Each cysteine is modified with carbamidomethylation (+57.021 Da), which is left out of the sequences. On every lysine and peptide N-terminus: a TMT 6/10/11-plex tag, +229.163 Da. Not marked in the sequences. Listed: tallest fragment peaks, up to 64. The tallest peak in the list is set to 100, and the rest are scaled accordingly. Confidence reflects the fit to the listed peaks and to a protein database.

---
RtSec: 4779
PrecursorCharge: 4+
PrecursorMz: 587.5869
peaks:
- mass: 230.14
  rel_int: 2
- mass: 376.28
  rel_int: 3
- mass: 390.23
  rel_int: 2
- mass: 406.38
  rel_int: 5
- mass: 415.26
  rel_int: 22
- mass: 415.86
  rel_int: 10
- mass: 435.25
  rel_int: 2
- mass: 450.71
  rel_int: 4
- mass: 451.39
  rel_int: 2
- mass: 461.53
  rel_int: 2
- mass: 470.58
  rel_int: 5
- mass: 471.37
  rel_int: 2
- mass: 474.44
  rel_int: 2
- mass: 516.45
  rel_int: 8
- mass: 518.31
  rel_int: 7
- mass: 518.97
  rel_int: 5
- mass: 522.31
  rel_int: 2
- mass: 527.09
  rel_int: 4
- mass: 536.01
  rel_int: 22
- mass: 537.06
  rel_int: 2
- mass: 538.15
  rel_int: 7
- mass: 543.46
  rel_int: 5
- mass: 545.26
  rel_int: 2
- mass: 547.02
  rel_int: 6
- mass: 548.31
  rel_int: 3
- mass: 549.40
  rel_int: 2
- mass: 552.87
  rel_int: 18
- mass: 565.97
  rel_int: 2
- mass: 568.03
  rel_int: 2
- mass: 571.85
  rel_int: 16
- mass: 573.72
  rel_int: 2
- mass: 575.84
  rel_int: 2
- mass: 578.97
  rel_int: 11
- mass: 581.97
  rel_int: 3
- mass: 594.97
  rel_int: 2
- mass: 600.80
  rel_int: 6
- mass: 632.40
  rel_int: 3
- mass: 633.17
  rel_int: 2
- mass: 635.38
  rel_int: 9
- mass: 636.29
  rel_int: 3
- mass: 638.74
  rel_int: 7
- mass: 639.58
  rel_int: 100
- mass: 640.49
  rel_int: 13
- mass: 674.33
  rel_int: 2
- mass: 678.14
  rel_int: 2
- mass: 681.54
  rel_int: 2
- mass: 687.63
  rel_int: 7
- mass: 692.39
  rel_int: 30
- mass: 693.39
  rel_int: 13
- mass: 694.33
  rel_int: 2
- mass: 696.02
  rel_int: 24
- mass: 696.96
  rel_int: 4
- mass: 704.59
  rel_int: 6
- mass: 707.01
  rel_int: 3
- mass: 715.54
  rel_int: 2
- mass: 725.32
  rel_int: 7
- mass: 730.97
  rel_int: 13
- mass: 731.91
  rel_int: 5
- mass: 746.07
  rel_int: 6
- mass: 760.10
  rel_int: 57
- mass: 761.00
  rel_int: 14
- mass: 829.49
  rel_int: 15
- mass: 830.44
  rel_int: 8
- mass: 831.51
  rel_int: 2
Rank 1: no peptide assigned
Neutral mass: 2346.318 Da

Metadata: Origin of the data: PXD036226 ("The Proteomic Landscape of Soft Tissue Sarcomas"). In terms of species, the sample is from Homo sapiens. Sample details: material: formalin-fixed paraffin-embedded tumour tissue; clinical group: soft tissue sarcoma; mixed: 10 sarcoma patient samples plus pooled reference; fraction: high-pH fraction 04. Peptides were produced with trypsin as the protease. Spectra from Orbitrap Fusion Lumos, fragmentation method CID. Fragment m/z values are accurate only to about 0.5.